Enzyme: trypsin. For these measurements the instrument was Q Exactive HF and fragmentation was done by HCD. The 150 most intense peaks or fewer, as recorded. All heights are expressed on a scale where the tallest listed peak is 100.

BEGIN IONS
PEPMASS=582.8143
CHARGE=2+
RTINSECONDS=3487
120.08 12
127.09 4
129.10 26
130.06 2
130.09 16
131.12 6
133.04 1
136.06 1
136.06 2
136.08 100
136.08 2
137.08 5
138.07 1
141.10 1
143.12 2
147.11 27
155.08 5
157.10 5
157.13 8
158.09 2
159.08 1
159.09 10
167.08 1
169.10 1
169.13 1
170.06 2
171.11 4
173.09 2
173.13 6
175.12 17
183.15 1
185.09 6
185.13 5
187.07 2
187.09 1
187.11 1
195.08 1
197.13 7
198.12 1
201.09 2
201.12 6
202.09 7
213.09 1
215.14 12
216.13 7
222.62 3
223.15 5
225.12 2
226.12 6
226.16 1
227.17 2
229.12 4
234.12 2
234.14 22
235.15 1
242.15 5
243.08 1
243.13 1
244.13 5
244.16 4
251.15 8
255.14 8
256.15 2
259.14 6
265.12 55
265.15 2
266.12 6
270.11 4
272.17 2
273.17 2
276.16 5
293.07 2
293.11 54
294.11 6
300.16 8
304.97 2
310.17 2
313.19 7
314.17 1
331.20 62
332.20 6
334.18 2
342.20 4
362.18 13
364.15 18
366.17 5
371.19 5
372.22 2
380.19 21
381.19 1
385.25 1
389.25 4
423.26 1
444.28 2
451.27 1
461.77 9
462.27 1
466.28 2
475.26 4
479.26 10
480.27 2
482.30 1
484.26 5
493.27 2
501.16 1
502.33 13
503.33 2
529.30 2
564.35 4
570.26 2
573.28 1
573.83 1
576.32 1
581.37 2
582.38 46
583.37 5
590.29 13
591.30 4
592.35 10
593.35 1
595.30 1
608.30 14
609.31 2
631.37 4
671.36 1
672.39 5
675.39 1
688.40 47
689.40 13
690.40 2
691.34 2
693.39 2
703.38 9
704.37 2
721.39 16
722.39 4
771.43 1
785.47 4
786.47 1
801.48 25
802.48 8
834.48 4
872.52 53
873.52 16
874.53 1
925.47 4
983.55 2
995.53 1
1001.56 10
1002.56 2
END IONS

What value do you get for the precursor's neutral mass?
1163.614 Da, the result of (m/z minus 1.00728) times 2.

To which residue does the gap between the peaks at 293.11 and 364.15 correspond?
The difference is 71.04, which corresponds to alanine (A), residue mass 71.04.

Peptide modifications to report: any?
No, nothing to report.

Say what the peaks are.
175.12  y1 +R
276.16  y2 +T
389.25  y3 +I
502.33  y4 +I
631.37  y5 +E
688.40  y6 +G
801.48  y7 +L
872.52  y8 +A
1001.56  y9 +E
293.11  b2 +YE
364.15  b3 +A
158.09  y1-NH3
259.14  y2-NH3
372.22  y3-NH3
671.36  y6-NH3
983.55  y9-H2O
265.12  a2
143.12  int LG-CO
157.13  int AL-CO
171.11  int LG
173.09  int EA-CO
185.13  int AL
187.07  int GE
197.13  int IT-H2O
201.09  int EA
215.14  int IT
225.12  int EI-H2O
227.17  int II
242.15  int ALG
243.13  int EI
300.16  int LGE
314.17  int EAL
371.19  int EALG
136.08  Y immonium
137.08  Y immonium M+1
266.12  a2 M+1
294.11  b2 M+1
503.33  y4 M+1
689.40  y6 M+1
690.40  y6 M+2
802.48  y7 M+1
873.52  y8 M+1
1002.56  y9 M+1

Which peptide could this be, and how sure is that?
YEALGEIITR
Probability: 99%

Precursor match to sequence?
Expected m/z 582.8166; deviation -3.9 ppm.

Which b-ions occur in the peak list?
b2 and b3.